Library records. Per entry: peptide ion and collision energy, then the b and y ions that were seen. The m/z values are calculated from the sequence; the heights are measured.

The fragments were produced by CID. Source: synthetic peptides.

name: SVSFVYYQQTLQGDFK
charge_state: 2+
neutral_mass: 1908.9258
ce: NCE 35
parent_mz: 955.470
mz: [294.181,409.208,421.208,466.230,520.277,594.288,614.304,683.340,695.836,707.372,745.370,808.420,818.904,846.403,862.420,911.954,936.479,974.462,1064.537,1102.520,1203.568,1227.600,1316.652,1390.664,1444.711,1489.732,1501.732,1616.759,1636.801,1723.833,1763.828]
intensity: [0.12,0.10,0.04,0.55,0.10,0.45,0.02,0.08,0.05,0.34,0.04,0.62,0.09,0.08,0.24,0.04,0.47,0.04,0.54,0.23,0.14,0.73,0.16,1.00,0.35,0.16,0.08,0.18,0.02,0.01,0.06]
annotation: ["y(2)","y(3)","b(4)","y(4)","b(5)","y(5)","y(10)++","b(6)","y(11)++","y(6)","y(12)++","y(7)","y(13)++","b(7)","y(14)++","y(15)++","y(8)","b(8)","y(9)","b(9)","b(10)","y(10)","b(11)","y(11)","b(12)","y(12)","b(13)","b(14)","y(13)","y(14)","b(15)"]

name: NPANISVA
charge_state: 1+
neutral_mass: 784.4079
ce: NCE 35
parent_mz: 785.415
mz: [283.140,397.183,503.282,510.267,597.299,671.372,696.367]
intensity: [0.12,0.28,0.06,0.86,0.32,0.20,1.00]
annotation: ["b(3)","b(4)","y(5)","b(5)","b(6)","y(7)","b(7)"]

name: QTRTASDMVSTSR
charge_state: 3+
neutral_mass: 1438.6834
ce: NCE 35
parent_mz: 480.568
mz: [225.619,262.151,275.153,340.673,363.199,380.683,398.187,441.703,446.203,450.231,487.262,495.737,539.253,549.299,605.796,633.293,645.331,680.340,760.358,891.399]
intensity: [0.02,0.03,0.05,0.05,0.16,0.12,0.02,0.02,0.34,1.00,0.24,0.33,0.07,0.31,0.02,0.02,0.02,0.07,0.09,0.14]
annotation: ["y(4)++","y(2)","y(5)++","y(6)++","y(3)","b(7)++","y(7)++","y(8)++","b(8)++","y(4)","b(4)","b(9)++","b(10)++","y(5)","y(11)++","b(12)++","b(6)","y(6)","b(7)","b(8)"]

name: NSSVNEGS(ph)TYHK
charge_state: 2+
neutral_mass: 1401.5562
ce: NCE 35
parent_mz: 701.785
mz: [202.082,284.172,289.114,388.183,447.235,451.176,502.226,508.198,548.283,557.732,601.248,628.733,631.268,644.764,688.290,715.281,772.303,901.345,956.336,1015.388,1114.456,1119.399,1201.489,1256.458]
intensity: [0.10,0.11,0.06,0.08,0.14,0.01,0.11,0.12,0.32,0.12,0.98,0.14,0.31,1.00,0.08,0.07,0.29,0.15,0.03,0.77,0.16,0.04,0.16,0.18]
annotation: ["b(2)","y(2)","b(3)","b(4)","y(3)","y(7)++","b(5)","y(8)++","y(4)","y(9)++","y(10)++","b(11)++","b(6)","y(11)++","b(7)","y(5)","y(6)","y(7)","b(9)","y(8)","y(9)","b(10)","y(10)","b(11)"]

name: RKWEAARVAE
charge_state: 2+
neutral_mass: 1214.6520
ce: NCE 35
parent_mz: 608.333
mz: [219.098,285.203,371.703,449.754,471.283,474.267,499.288,530.283,534.807,545.304,600.325,616.341,671.362,742.399,745.384,931.463,1059.558,1068.606]
intensity: [0.02,0.02,0.01,0.24,0.02,0.03,0.06,0.03,0.41,0.05,1.00,0.15,0.03,0.04,0.04,0.15,0.13,0.02]
annotation: ["y(2)","b(2)","b(6)++","b(7)++","b(3)","y(4)","b(8)++","y(9)++","b(9)++","y(5)","b(4)","y(6)","b(5)","b(6)","y(7)","y(8)","y(9)","b(9)"]

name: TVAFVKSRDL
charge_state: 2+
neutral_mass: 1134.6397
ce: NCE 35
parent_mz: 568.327
mz: [201.123,272.160,359.216,403.230,419.229,432.751,445.266,468.269,490.262,502.780,517.803,518.297,618.357,646.392,717.425,733.424,864.494,935.531]
intensity: [0.11,0.12,0.05,0.07,0.11,0.23,0.13,1.00,0.37,0.35,0.04,0.09,0.48,0.01,0.35,0.04,0.17,0.30]
annotation: ["b(2)","b(3)","y(6)++","y(3)","b(4)","y(7)++","b(8)++","y(8)++","y(4)","b(9)++","y(9)++","b(5)","y(5)","b(6)","y(6)","b(7)","y(7)","y(8)"]

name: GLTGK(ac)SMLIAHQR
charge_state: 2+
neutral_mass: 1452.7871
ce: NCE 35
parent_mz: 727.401
mz: [272.160,303.178,329.182,359.184,369.224,415.726,434.745,440.236,472.268,478.261,499.287,507.786,511.274,563.313,576.316,586.320,591.824,624.358,640.345,642.348,698.890,737.442,830.444,868.482,943.528,955.514,1014.565,1125.620,1151.624,1182.641,1279.683,1283.689]
intensity: [0.03,0.16,0.05,0.02,0.03,0.06,0.01,0.36,0.02,0.01,0.10,0.07,1.00,0.09,0.02,0.06,0.23,0.50,0.06,0.65,0.21,0.31,0.12,0.25,0.15,0.71,0.08,0.07,0.27,0.10,0.12,0.04]
annotation: ["b(3)","y(2)","b(4)","b(7)++","y(6)++","b(8)++","y(7)++","y(3)","b(9)++","y(8)++","b(5)","b(10)++","y(4)","y(9)++","b(11)++","b(6)","y(10)++","y(5)","b(12)++","y(11)++","y(12)++","y(6)","b(8)","y(7)","b(9)","y(8)","b(10)","y(9)","b(11)","y(10)","b(12)","y(11)"]

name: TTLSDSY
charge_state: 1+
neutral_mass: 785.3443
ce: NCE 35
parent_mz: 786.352
mz: [269.113,316.187,384.140,403.219,471.172,518.246,584.256,605.278,685.304]
intensity: [0.08,0.15,0.05,0.33,0.21,0.72,0.64,1.00,0.03]
annotation: ["y(2)","b(3)","y(3)","b(4)","y(4)","b(5)","y(5)","b(6)","y(6)"]

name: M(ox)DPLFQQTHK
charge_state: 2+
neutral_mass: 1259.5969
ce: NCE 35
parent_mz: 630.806
mz: [263.070,284.172,360.122,385.219,473.206,499.775,513.278,557.288,620.275,641.337,748.333,788.405,876.392,901.489,977.440,998.542,1114.499]
intensity: [0.05,0.01,0.01,0.02,0.04,1.00,0.04,0.02,0.06,0.05,0.03,0.13,0.08,0.02,0.01,0.24,0.03]
annotation: ["b(2)","y(2)","b(3)","y(3)","b(4)","y(8)++","y(4)","y(9)++","b(5)","y(5)","b(6)","y(6)","b(7)","y(7)","b(8)","y(8)","b(9)"]

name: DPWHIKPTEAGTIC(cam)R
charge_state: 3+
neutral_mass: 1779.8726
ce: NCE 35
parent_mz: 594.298
mz: [335.150,399.166,437.732,448.234,488.256,502.745,536.225,549.281,552.777,566.793,588.296,606.303,616.807,623.335,649.309,667.330,677.340,691.864,777.404,784.904,806.383,907.430,1004.483,1132.578]
intensity: [0.06,0.12,0.06,0.12,0.06,0.32,0.15,0.12,0.18,0.24,0.09,0.44,0.06,0.29,0.18,0.06,0.29,1.00,0.12,0.26,0.12,0.03,0.15,0.03]
annotation: ["y(2)","b(3)","b(7)++","y(3)","b(8)++","y(9)++","b(4)","y(4)","b(9)++","y(10)++","b(10)++","y(5)","b(11)++","y(11)++","b(5)","b(12)++","y(6)","y(12)++","b(6)","y(13)++","y(7)","y(8)","y(9)","y(10)"]

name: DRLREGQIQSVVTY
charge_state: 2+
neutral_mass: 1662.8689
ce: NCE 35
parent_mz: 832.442
mz: [283.129,541.320,548.797,592.313,641.847,670.363,691.381,727.385,741.905,774.928,809.440,968.527,1392.748]
intensity: [0.02,0.04,0.04,0.08,0.09,0.02,0.13,0.04,0.07,1.00,0.02,0.01,0.03]
annotation: ["y(2)","b(4)","b(9)++","b(10)++","b(11)++","b(5)","b(12)++","b(6)","b(13)++","y(13)++","y(7)","b(8)","y(12)"]

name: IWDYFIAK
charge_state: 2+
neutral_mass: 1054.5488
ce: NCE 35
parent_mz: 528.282
mz: [218.150,300.171,331.234,415.198,471.740,478.302,641.366,756.393,838.413,909.451,942.472]
intensity: [0.01,0.33,0.01,0.08,0.06,0.03,0.08,1.00,0.01,0.02,0.18]
annotation: ["y(2)","b(2)","y(3)","b(3)","y(7)++","y(4)","y(5)","y(6)","b(6)","b(7)","y(7)"]

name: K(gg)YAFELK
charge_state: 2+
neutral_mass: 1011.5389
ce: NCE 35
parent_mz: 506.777
mz: [147.113,260.197,389.239,406.208,477.246,536.308,607.345,624.314,753.357,770.408,866.441]
intensity: [0.04,0.68,0.15,0.28,0.23,0.28,1.00,0.11,0.80,0.23,0.25]
annotation: ["y(1)","y(2)","y(3)","b(2)","b(3)","y(4)","y(5)","b(4)","b(5)","y(6)","b(6)"]

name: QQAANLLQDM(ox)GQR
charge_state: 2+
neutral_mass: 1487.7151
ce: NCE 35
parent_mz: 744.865
mz: [257.124,360.199,507.234,581.288,616.806,622.261,626.326,750.320,863.404,867.468,976.488,982.495,1090.531,1161.568,1232.605]
intensity: [0.10,0.15,0.40,0.15,0.10,0.80,0.10,0.25,1.00,0.10,0.35,0.10,0.40,0.15,0.25]
annotation: ["b(2)","y(3)","y(4)","y(10)++","y(11)++","y(5)","b(6)","y(6)","y(7)","b(8)","y(8)","b(9)","y(9)","y(10)","y(11)"]